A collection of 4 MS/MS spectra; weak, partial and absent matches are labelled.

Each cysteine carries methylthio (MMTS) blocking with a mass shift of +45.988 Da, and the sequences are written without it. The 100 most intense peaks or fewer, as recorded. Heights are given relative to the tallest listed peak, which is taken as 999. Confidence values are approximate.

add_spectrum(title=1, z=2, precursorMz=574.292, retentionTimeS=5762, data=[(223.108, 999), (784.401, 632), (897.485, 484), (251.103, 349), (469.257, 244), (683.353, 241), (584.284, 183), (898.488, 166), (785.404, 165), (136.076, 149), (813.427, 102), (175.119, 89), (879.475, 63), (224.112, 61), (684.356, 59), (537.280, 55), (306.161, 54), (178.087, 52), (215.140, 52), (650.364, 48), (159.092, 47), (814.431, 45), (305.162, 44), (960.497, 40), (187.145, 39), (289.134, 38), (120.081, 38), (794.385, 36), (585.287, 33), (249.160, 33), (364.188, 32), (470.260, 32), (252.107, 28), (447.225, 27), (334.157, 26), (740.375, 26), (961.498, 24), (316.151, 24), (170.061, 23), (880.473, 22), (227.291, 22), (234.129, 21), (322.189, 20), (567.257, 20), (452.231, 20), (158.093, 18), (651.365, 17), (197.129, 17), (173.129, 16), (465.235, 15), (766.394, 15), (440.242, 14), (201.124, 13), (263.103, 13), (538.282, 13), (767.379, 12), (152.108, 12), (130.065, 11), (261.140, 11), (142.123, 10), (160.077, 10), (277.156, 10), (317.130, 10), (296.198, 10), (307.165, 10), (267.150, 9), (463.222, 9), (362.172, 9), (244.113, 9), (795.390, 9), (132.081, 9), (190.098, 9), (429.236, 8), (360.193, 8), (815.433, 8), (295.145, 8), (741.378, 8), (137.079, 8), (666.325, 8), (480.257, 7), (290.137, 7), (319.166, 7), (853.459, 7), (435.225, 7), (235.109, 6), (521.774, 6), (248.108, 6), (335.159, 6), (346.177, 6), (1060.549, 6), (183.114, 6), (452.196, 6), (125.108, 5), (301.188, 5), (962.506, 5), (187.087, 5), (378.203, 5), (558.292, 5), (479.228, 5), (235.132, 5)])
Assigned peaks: none
Proposed peptide: unidentified

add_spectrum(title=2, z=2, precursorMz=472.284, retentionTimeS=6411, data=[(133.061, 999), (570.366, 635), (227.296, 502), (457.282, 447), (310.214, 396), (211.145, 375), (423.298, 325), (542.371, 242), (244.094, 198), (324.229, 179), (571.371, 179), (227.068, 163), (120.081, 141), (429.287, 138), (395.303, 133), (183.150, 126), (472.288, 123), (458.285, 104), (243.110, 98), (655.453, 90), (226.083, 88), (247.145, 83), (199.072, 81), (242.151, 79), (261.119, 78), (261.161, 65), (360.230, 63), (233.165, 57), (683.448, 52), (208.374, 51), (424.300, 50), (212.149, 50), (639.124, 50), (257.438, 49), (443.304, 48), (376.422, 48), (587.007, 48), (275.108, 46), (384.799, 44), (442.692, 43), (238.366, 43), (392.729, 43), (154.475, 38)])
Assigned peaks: none
Proposed peptide: no peptide assigned

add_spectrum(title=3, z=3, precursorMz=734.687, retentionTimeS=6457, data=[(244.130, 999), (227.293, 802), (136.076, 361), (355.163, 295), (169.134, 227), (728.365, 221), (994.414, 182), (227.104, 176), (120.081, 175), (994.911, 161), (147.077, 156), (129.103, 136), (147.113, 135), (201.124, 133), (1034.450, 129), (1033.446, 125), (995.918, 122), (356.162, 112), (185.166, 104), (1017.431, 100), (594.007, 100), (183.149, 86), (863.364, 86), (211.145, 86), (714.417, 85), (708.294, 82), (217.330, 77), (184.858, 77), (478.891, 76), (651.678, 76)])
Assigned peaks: none
Proposed peptide: none found

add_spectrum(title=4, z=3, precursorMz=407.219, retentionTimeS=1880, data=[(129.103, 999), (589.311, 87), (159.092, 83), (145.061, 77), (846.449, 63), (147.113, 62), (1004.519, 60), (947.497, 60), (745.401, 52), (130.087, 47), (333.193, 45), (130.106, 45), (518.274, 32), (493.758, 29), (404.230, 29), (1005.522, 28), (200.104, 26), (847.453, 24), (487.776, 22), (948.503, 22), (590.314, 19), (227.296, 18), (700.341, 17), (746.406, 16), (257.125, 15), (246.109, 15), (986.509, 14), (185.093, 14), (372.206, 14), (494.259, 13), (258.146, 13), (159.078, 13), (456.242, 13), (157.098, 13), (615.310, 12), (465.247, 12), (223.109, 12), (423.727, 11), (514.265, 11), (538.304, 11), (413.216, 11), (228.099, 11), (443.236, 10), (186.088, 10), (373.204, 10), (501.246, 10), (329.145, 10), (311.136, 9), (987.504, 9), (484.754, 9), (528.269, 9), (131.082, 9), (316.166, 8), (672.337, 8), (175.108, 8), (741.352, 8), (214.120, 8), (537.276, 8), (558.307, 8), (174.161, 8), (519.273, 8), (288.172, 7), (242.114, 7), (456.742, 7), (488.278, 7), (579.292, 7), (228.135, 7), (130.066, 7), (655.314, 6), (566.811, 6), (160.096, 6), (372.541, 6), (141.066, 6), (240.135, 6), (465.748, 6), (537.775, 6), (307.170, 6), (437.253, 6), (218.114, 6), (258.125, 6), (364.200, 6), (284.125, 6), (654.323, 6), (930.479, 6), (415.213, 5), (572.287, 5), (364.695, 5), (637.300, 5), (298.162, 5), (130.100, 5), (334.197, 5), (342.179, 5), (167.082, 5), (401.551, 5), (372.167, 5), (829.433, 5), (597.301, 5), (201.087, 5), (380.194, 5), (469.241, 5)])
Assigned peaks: none
Proposed peptide: no peptide assigned

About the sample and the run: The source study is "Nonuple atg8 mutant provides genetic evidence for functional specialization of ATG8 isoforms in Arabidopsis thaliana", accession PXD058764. The sample was obtained from Arabidopsis thaliana. Conditions of this sample: strain: Col-0; material: seedlings, 7-day-old; extract: streptavidin pull-down of biotinylated proteins, on-bead trypsin digest. The protease used was trypsin. Fragmentation was carried out by HCD, with Orbitrap Exploris 480 as the instrument.